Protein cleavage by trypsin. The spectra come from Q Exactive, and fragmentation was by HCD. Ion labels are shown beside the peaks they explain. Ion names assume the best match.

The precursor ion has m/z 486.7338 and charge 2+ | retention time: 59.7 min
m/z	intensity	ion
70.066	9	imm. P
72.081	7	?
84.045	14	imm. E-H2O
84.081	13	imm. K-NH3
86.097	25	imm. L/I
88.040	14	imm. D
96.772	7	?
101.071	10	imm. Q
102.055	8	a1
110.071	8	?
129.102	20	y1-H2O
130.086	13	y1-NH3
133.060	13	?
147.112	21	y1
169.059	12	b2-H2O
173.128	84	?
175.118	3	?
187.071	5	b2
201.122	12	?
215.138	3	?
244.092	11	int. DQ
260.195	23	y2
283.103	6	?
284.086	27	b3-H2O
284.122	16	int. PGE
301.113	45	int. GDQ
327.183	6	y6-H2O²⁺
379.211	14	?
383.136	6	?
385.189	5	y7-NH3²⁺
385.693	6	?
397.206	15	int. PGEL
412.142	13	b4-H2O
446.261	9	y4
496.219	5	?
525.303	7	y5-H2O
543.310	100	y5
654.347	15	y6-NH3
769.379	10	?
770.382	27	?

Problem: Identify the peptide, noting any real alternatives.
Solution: EGDQPGELK (0.99)

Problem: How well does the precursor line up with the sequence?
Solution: By calculation the m/z is 486.7353, which means an error of -3.0 ppm.

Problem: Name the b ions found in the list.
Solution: b2.